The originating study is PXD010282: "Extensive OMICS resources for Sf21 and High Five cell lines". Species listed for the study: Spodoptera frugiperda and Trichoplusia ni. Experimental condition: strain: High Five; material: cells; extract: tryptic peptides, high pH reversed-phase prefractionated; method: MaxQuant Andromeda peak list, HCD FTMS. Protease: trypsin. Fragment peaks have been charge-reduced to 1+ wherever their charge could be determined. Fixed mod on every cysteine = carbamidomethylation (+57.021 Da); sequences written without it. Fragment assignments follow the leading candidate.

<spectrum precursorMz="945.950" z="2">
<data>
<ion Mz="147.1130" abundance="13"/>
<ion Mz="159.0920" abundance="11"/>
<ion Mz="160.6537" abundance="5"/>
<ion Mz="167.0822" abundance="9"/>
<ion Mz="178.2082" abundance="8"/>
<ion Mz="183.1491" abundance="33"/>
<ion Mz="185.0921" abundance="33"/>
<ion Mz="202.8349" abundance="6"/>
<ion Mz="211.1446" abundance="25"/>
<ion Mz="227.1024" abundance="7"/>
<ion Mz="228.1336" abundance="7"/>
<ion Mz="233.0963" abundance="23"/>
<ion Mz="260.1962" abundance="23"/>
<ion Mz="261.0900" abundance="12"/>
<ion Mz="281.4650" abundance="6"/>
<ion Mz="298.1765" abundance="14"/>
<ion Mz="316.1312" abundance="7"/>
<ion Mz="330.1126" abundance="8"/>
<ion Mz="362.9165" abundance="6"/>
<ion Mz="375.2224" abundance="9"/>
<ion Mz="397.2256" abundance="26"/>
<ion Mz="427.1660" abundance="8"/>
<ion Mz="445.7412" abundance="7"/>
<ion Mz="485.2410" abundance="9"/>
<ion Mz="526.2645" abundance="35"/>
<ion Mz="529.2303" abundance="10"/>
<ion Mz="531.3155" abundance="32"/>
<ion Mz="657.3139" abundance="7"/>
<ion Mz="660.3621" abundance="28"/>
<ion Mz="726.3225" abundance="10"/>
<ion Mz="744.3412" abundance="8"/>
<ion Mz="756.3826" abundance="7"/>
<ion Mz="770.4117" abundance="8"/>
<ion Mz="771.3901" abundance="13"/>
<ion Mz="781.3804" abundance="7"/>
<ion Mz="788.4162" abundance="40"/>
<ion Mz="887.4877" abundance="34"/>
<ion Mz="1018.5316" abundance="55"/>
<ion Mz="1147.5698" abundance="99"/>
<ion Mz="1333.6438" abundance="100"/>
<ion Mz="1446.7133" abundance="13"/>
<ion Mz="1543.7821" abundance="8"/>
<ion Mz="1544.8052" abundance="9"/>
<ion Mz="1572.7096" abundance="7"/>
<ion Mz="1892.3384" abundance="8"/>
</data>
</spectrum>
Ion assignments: 147.11 y(1), 260.20 y(2), 375.22 y(3), 531.32 y(5), 660.36 y(6), 788.42 y(7), 887.49 y(8), 1018.53 y(9), 1147.57 y(10), 1333.64 y(11), 1446.71 y(12), 1543.78 y(13), 261.09 b(2), 744.34 b(6), 770.41 y(7)-H2O, 771.39 y(7)-NH3, 330.11 b(3)-H2O, 427.17 b(4)-H2O, 726.32 b(6)-H2O, 233.10 a(2), 167.08 int(SP-H2O), 183.15 int(PL-CO), 185.09 int(SP), 211.14 int(PL), 228.13 int(VQ), 298.18 int(SPL), 316.13 int(WE), 397.23 int(PLW), 526.26 int(PLWE), 159.09 W immonium
Putative peptide: EMSPLWEMVQEGVDIK
Chance of being right: 0.99
Next best: none found
Modified residues: none
Elemental formula: C83H131N19O27S2
Calculated mass: 1889.8903 Da
Bond coverage: 13 of 15
Observed mass: 1889.885 Da
Order not fixed by the main ion series: E1-M2, G12-V13